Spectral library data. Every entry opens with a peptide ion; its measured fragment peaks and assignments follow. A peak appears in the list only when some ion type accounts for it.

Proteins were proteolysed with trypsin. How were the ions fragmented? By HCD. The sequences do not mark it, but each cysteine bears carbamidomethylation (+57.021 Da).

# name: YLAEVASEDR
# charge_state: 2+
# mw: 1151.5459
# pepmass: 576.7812
mass Height label
86.0971 28 Imm-L/I
102.0555 2 Imm-E
112.0871 2 Imm-R-NH3
136.0759 100 Imm-Y
157.1336 3 int(LA-CO)
173.0926 5 int(AE-CO)
175.1192 19 y1
185.1288 4 int(LA)
201.0871 10 int(AE)
201.1232 3 int(EV-CO)
229.1183 4 int(EV)
249.1599 77 a2
277.1549 32 b2
290.1463 9 y2
300.1543 6 int(AEV)
314.1713 2 int(LAE)
348.1923 8 b3
419.1877 2 y3
477.2354 2 b4
489.1956 2 y4-NH3
506.2207 10 y4
560.2353 2 y5-NH3
676.3268 27 y6
787.3533 3 y7-H2O
805.3683 18 y7
858.3914 2 y8-H2O
876.4058 66 y8
989.4858 6 y9
Estimated confidence: secure

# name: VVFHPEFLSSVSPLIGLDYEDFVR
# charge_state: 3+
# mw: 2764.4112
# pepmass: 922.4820
mass Height label
211.1438 20 int(PL)
298.1767 12 int(SPL)
381.2495 7 int(PLIG)
421.2566 10 y3
483.2711 13 b4
536.2848 12 y4
656.3412 10 b12-H2O^2+
656.8433 12 b12-H2O^2+ isotope
665.3289 17 y5
713.8757 7 b13^2+
762.3884 7 y13^2+
828.3867 34 y6
856.4348 9 b7
943.4141 34 y7
969.5237 17 b8
1038.5281 9 b9-H2O
1056.5090 26 y8
1113.5229 100 y9
1125.5629 24 b10-H2O
1143.5862 14 b10
1224.6401 14 b11-H2O
1226.6090 39 y10
1242.6578 6 b11
1311.6799 29 b12-H2O
1329.6862 16 b12
1330.6982 18 b12 isotope
1339.6887 8 y11
1436.7633 27 y12
1523.7670 8 y13
Estimated confidence: secure

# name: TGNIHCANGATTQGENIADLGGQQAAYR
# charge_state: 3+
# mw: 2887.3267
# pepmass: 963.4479
mass Height label
228.1348 11 int(NI)
230.1138 13 int(TQ)
273.1189 10 b3
338.1826 13 y2
409.2208 15 y3
480.2594 8 y4
495.2684 7 a5
523.2645 10 b5
590.7656 8 b12-H2O^2+
608.3130 9 y5
683.2921 12 b6
692.3151 8 b14^2+
754.3251 9 b7
756.8354 11 b15^2+
793.3952 19 y7
850.4192 91 y8
868.3843 10 b8
870.3922 8 b17^2+
925.4064 10 b9
979.4119 7 b10-NH3
996.4326 25 b10
1078.5287 54 y10
1097.4846 13 b11
1149.5673 100 y11
1326.5887 15 b13
1376.6793 10 y13
1562.7593 11 y15
Estimated confidence: secure

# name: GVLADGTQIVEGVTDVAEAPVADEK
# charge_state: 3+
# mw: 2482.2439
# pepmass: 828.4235
mass Height label
173.1287 17 int(VT-CO)
197.1292 13 int(PV)
201.0871 17 int(AE)
201.1239 13 int(VT)
217.0819 12 int(TD)
258.1445 14 y2-H2O
268.1665 12 int(APV)
270.1810 22 b3
276.1563 14 y2
286.1414 15 int(VEG)
316.1507 13 int(VTD)
383.1927 21 int(PVAD)
391.1831 17 y3
462.2211 32 y4
658.3419 100 y6
729.3775 54 y7
742.3815 13 b8
840.4106 13 y8-H2O
855.4621 18 b9
858.4217 46 y8
929.4589 77 y9
1028.5291 14 y10
1140.5925 16 b12
1143.5560 17 y11
1244.6001 19 y12
Estimated confidence: secure

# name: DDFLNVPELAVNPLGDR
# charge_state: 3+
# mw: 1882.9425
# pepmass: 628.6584
mass Height label
143.1181 20 int(AV-CO)
171.1130 15 int(AV)
175.1193 47 y1
199.1084 18 int(PE-CO)
227.1025 44 int(PE)
228.1349 19 int(LN)
231.0618 20 b2
263.1024 17 int(DF)
340.1870 20 int(PEL)
347.1677 20 y3
378.1303 43 b3
460.2502 14 y4
540.2799 20 y5-NH3
557.3049 100 y5
654.3231 16 y6-NH3
671.3484 68 y6
704.3267 30 b6
770.4138 31 y7
954.5422 29 y9
Estimated confidence: secure

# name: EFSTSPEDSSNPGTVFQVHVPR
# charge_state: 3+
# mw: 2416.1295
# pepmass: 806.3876
mass Height label
175.1196 33 y1
197.1292 28 int(VP)
201.1243 18 int(TV)
227.1036 21 int(PE)
249.1236 47 a2
259.1090 22 b2-H2O
272.1727 72 y2
277.1194 26 b2
342.1311 21 int(PED)
346.1407 23 b3-H2O
371.2402 15 y3
508.2994 33 y4
607.3707 25 y5
618.8484 18 y11^2+
619.3458 25 y11^2+ isotope
630.2435 26 int(PEDSSN)
735.4273 21 y6
882.4999 51 y7
933.4643 60 y17^2+
981.5710 24 y8
1139.6276 16 y10
1236.6873 100 y11
Estimated confidence: secure